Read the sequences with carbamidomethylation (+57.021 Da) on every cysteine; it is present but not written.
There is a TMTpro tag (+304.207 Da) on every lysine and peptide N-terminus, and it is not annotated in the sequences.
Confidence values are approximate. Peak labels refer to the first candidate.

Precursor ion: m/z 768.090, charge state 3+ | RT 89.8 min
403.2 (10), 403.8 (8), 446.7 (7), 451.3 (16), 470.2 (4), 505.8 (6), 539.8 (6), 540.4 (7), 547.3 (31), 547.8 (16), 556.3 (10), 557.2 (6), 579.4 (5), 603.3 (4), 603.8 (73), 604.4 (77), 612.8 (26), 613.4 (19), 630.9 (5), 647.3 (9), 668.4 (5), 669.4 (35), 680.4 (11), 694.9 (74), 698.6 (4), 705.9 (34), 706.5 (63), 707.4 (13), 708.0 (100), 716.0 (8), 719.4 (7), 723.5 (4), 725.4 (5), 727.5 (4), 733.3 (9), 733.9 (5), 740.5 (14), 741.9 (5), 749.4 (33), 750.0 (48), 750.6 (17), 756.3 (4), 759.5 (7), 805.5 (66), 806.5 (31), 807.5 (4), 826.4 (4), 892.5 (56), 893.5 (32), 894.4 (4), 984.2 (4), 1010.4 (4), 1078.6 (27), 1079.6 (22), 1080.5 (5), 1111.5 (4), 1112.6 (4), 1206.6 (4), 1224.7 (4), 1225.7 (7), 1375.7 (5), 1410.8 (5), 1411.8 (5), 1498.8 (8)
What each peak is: y1 +K 451.3, y2 +Q 579.4, y4 +PE 805.5, y4(2+) 403.2, y5 +S 892.5, y5(2+) 446.7, y6 +W 1078.6, y6(2+) 539.8, y8(2+) +TL 647.3, b5 826.4, b7 +LA 1010.4, b7(2+) 505.8, b8 +T 1111.5, b8(2+) 556.3, b9 +L 1224.7, b9(2+) 612.8, b10 +W 1410.8, b10(2+) 705.9, b11(2+) +S 749.4, b4-17 680.4, b8-18(2+) 547.3, b9-18 1206.6, b9-18(2+) 603.8, b11-18(2+) 740.5, a4 669.4, y4+i 806.5, y5+i 893.5, y6+i 1079.6
Match: YASAELATLWSPEQK [99%]
Chemical formula: C93[13C]14H166N20[15N]4O31
Monoisotopic mass: 2301.2502 Da
Share of listed intensity explained: 51%
Backbone bonds with an ion: 8 of 14
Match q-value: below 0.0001
Protein's organism: Streptomyces formicae
Order not fixed by the main ion series: Y1-E5, L6-A7, P12-E13

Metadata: Sample from Streptomyces formicae. Digested with trypsin. The peptide ions were fragmented by CID; the mass spectrometer was Orbitrap Eclipse. Fragment masses are of low resolution, good to about 0.5 m/z.